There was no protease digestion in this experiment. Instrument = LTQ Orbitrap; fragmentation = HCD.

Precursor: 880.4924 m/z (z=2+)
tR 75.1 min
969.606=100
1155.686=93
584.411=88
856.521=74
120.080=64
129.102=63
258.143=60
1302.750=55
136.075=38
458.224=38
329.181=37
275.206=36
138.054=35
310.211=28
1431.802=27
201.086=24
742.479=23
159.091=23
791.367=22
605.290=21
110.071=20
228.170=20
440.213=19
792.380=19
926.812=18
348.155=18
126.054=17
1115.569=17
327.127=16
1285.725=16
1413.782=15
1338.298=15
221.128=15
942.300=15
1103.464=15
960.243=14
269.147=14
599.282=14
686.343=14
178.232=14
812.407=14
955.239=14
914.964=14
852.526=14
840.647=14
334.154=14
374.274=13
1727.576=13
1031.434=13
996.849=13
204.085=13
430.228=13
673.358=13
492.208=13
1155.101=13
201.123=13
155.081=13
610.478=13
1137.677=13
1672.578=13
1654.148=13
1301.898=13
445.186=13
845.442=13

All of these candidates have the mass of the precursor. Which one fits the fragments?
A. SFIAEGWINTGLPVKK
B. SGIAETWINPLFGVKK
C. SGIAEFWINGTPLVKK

Pick C, SGIAEFWINGTPLVKK.

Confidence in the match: very high
Peak labels:
* 275.206 = y2
* 374.274 = y3
* 584.411 = y5
* 742.479 = y7
* 856.521 = y8
* 969.606 = y9
* 1155.686 = y10
* 1302.750 = y11
* 1431.802 = y12
* 258.143 = b3
* 329.181 = b4
* 458.224 = b5
* 605.290 = b6
* 791.367 = b7
* 129.102 = y1-H2O
* 1137.677 = y10-H2O
* 1285.725 = y11-NH3
* 1413.782 = y12-H2O
* 440.213 = b5-H2O
* 430.228 = a5
* 201.086 = internal-AE
* 228.170 = internal-VK
* 310.211 = internal-PLV
* 334.154 = internal-FW
* 348.155 = internal-AEF
* 120.080 = imm F
* 159.091 = imm W